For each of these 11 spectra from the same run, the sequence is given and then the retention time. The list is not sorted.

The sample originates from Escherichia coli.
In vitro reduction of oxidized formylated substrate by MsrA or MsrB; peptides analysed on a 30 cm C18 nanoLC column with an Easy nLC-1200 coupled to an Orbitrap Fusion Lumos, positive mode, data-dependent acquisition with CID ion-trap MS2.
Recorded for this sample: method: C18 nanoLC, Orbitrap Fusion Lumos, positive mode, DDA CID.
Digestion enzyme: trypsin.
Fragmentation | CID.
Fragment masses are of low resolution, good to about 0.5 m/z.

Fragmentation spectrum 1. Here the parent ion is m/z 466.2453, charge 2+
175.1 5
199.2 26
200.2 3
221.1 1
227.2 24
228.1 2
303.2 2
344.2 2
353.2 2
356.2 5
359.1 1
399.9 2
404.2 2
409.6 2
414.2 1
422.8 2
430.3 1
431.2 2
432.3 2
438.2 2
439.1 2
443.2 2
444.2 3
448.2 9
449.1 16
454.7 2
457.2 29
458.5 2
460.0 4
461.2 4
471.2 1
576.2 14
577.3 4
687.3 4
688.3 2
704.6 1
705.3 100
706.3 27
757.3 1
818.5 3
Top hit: LIEDGTQR
Confidence: 99%
Assigned peaks: 175.1 is y1, 404.2 is y3, 461.2 is y4, 576.2 is y5, 705.3 is y6, 353.2 is y6++, 818.5 is y7, 409.6 is y7++, 227.2 is b2, 356.2 is b3, 757.3 is b7, 444.2 is y4-NH3, 687.3 is y6-H2O, 199.2 is a2, 457.2 is parent-H2O++, 577.3 is y5 iso1, 706.3 is y6 iso1
Retention time: 22.2 min

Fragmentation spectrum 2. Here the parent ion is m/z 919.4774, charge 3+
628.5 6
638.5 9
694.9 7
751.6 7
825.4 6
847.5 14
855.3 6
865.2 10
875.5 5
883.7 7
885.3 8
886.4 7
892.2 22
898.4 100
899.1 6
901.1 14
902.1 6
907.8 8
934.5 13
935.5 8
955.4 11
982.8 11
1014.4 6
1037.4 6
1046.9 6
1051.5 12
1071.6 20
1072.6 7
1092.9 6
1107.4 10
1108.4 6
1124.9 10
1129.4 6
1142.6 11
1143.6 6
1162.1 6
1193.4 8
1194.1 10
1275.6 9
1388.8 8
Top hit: (pyro)-QAQVVM(ox)HDQAPALIIAHSTVFEPVR
Confidence: 99%
Assigned peaks: 847.5 is y7, 934.5 is y8, 1071.6 is y9, 1142.6 is y10, 825.4 is y15++, 982.8 is y18++, 1051.5 is y19++, 1124.9 is y20++, 1107.4 is b10, 1275.6 is b12, 638.5 is b12++, 1388.8 is b13, 694.9 is b13++, 751.6 is b14++, 955.4 is b18++, 1129.4 is b21++, 1194.1 is b22++, 935.5 is y8 iso1, 1072.6 is y9 iso1, 1108.4 is b10 iso1, 1143.6 is y10 iso1
Retention time: 82.6 min

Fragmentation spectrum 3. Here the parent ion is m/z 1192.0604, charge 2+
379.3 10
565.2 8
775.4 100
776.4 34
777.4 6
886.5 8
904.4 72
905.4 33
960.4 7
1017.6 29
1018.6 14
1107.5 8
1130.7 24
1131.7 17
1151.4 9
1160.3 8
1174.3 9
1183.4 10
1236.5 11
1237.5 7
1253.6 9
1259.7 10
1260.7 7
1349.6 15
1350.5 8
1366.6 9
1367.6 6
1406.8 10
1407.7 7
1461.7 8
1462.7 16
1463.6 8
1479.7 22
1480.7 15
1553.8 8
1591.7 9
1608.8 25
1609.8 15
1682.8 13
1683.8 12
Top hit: QDQTDIEM(ox)FELLEPIADGFR
Confidence: 99%
Assigned peaks: 379.3 is y3, 565.2 is y5, 775.4 is y7, 904.4 is y8, 1017.6 is y9, 1130.7 is y10, 1259.7 is y11, 1406.8 is y12, 1553.8 is y13, 1682.8 is y14, 1253.6 is b10, 1366.6 is b11, 1479.7 is b12, 1608.8 is b13, 886.5 is y8-H2O, 960.4 is b8-NH3, 1107.5 is b9-NH3, 1236.5 is b10-NH3, 1349.6 is b11-NH3, 1461.7 is b12-H2O, 1462.7 is b12-NH3, 1591.7 is b13-NH3, 1183.4 is parent-H2O++, 776.4 is y7 iso1, 905.4 is y8 iso1, 1018.6 is y9 iso1, 1131.7 is y10 iso1, 1237.5 is b10-NH3 iso1, 1260.7 is y11 iso1, 1350.5 is b11-NH3 iso1, 1367.6 is b11 iso1, 1407.7 is y12 iso1, 1463.6 is b12-NH3 iso1, 1480.7 is b12 iso1, 1609.8 is b13 iso1, 1683.8 is y14 iso1
Retention time: 107.3 min

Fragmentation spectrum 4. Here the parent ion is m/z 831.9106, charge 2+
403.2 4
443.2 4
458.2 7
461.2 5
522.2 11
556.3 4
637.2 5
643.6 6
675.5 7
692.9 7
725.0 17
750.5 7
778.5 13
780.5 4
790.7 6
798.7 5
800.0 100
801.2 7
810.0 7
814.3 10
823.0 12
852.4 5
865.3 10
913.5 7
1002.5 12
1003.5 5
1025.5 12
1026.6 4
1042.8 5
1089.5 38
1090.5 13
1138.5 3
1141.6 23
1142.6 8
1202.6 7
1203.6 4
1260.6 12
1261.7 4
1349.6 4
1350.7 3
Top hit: TIVFISHDLDEAM(ox)R
Confidence: 99%
Assigned peaks: 522.2 is y4, 637.2 is y5, 750.5 is y6, 865.3 is y7, 1002.5 is y8, 1089.5 is y9, 1202.6 is y10, 1349.6 is y11, 675.5 is y11++, 725.0 is y12++, 461.2 is b4, 913.5 is b8, 1026.6 is b9, 1141.6 is b10, 443.2 is b4-H2O, 556.3 is b5-H2O, 780.5 is b7-H2O, 823.0 is parent-H2O++, 1003.5 is y8 iso1, 1090.5 is y9 iso1, 1142.6 is b10 iso1, 1203.6 is y10 iso1, 1350.7 is y11 iso1
Retention time: 60.5 min

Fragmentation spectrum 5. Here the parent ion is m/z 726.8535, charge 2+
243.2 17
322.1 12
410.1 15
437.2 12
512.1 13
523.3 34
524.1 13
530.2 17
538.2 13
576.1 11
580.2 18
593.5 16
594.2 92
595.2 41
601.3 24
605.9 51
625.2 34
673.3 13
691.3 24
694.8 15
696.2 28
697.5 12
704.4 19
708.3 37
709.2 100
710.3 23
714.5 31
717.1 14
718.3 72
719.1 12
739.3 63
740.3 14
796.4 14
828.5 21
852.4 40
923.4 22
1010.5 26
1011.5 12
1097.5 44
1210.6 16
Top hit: IEISSALNSTDM(ox)R
Confidence: 99%
Assigned peaks: 322.1 is y2, 437.2 is y3, 538.2 is y4, 625.2 is y5, 739.3 is y6, 852.4 is y7, 923.4 is y8, 1010.5 is y9, 1097.5 is y10, 1210.6 is y11, 605.9 is y11++, 243.2 is b2, 530.2 is b5, 601.3 is b6, 714.5 is b7, 828.5 is b8, 512.1 is b5-H2O, 718.3 is parent-H2O++, 740.3 is y6 iso1, 1011.5 is y9 iso1
Retention time: 49.2 min

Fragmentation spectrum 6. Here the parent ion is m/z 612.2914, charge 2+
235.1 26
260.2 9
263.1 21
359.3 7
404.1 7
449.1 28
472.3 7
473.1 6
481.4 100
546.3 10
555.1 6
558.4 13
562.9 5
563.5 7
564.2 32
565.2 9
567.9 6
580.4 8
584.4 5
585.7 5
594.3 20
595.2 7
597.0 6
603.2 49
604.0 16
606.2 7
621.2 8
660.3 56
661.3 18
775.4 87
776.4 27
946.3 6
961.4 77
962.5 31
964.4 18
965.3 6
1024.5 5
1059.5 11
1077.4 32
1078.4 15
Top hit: DFWDGPM(ox)VIK
Confidence: 99%
Assigned peaks: 260.2 is y2, 359.3 is y3, 660.3 is y6, 775.4 is y7, 961.4 is y8, 481.4 is y8++, 263.1 is b2, 449.1 is b3, 564.2 is b4, 621.2 is b5, 964.4 is b8, 1077.4 is b9, 472.3 is y8-H2O++, 946.3 is b8-H2O, 1059.5 is b9-H2O, 235.1 is a2, 565.2 is b4 iso1, 661.3 is y6 iso1, 776.4 is y7 iso1, 962.5 is y8 iso1, 965.3 is b8 iso1, 1078.4 is b9 iso1
Retention time: 75.9 min

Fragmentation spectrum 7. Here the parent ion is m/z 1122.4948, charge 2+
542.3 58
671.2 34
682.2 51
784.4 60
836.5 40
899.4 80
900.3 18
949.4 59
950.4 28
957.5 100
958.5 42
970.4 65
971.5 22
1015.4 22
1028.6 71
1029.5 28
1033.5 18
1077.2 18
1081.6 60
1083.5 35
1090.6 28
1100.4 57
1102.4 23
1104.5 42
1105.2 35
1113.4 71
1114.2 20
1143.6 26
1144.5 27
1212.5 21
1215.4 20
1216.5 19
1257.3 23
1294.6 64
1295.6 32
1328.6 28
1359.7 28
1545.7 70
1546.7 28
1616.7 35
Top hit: QQQENAGEM(ox)ELADLEGFYR
Confidence: 99%
Assigned peaks: 542.3 is y4, 671.2 is y5, 784.4 is y6, 899.4 is y7, 970.4 is y8, 1083.5 is y9, 1212.5 is y10, 1359.7 is y11, 1545.7 is y13, 1616.7 is y14, 682.2 is b6-NH3, 1015.4 is b9-NH3, 1144.5 is b10-NH3, 1328.6 is b12-NH3, 1113.4 is parent-H2O++, 900.3 is y7 iso1, 971.5 is y8 iso1, 1546.7 is y13 iso1
Retention time: 87.6 min

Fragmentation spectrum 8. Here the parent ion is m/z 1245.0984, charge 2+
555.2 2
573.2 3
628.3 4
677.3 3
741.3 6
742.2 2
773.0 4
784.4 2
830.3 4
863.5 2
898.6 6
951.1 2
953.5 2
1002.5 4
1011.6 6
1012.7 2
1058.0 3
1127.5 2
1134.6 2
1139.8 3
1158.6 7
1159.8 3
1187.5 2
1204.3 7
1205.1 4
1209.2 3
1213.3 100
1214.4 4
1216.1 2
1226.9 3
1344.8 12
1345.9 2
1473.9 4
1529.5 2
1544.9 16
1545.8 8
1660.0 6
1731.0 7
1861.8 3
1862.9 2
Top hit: (pyro)-QVM(ox)QSWADAEWFLNRPALAEK
Confidence: 99%
Assigned peaks: 628.3 is y6, 784.4 is y7, 898.6 is y8, 1011.6 is y9, 1158.6 is y10, 1344.8 is y11, 1473.9 is y12, 1544.9 is y13, 773.0 is y13++, 1660.0 is y14, 1731.0 is y15, 1002.5 is y17++, 573.2 is b5, 830.3 is b7, 1861.8 is b15, 555.2 is b5-H2O, 741.3 is b6-H2O, 1127.5 is b10-H2O, 1012.7 is y9 iso1, 1159.8 is y10 iso1, 1345.9 is y11 iso1, 1545.8 is y13 iso1, 1862.9 is b15 iso1
Retention time: 101.7 min

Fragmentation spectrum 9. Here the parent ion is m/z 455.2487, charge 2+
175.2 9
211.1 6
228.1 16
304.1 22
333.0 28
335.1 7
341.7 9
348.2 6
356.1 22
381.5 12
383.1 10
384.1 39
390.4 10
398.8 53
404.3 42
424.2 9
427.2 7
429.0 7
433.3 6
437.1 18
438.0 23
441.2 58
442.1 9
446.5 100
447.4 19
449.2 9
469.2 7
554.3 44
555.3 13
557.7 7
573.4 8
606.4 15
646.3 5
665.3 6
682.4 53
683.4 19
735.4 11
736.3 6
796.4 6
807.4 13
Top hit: LNQLHER
Confidence: 99%
Assigned peaks: 175.2 is y1, 304.1 is y2, 441.2 is y3, 554.3 is y4, 682.4 is y5, 341.7 is y5++, 796.4 is y6, 398.8 is y6++, 228.1 is b2, 356.1 is b3, 469.2 is b4, 606.4 is b5, 735.4 is b6, 424.2 is y3-NH3, 665.3 is y5-NH3, 211.1 is b2-NH3, 446.5 is parent-H2O++, 442.1 is y3 iso1, 555.3 is y4 iso1, 683.4 is y5 iso1, 736.3 is b6 iso1
Retention time: 18.2 min

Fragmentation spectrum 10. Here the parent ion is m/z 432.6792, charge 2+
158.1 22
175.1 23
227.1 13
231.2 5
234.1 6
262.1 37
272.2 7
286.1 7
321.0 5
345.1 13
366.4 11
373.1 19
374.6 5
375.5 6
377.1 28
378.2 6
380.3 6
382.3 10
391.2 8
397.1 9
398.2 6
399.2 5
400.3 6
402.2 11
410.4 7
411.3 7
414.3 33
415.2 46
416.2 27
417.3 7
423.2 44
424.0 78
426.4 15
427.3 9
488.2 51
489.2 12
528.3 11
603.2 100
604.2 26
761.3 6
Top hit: TC(cam)DPTDR
Confidence: 99%
Assigned peaks: 175.1 is y1, 391.2 is y3, 488.2 is y4, 603.2 is y5, 382.3 is y6++, 262.1 is b2, 377.1 is b3, 158.1 is y1-NH3, 272.2 is y2-H2O, 234.1 is a2, 373.1 is y3-H2O or y6-H2O++, 424.0 is parent-H2O++, 378.2 is b3 iso1, 489.2 is y4 iso1, 604.2 is y5 iso1
Retention time: 17.0 min

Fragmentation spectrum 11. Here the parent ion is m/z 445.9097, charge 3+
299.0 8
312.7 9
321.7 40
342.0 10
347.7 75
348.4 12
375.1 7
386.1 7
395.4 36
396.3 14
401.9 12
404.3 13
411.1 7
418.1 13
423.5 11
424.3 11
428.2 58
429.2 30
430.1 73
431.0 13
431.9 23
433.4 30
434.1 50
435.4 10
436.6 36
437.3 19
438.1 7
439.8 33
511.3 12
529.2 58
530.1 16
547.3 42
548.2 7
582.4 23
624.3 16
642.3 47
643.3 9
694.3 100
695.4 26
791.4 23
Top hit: ATGLDALFDATIK
Confidence: 99%
Assigned peaks: 547.3 is y5, 694.3 is y6, 347.7 is y6++, 404.3 is y7++, 439.8 is y8++, 582.4 is y11++, 529.2 is b6, 642.3 is b7, 321.7 is b7++, 395.4 is b8++, 312.7 is b7-H2O++, 386.1 is b8-H2O++, 530.1 is b6 iso1, 548.2 is y5 iso1, 643.3 is b7 iso1, 695.4 is y6 iso1
Retention time: 93.6 min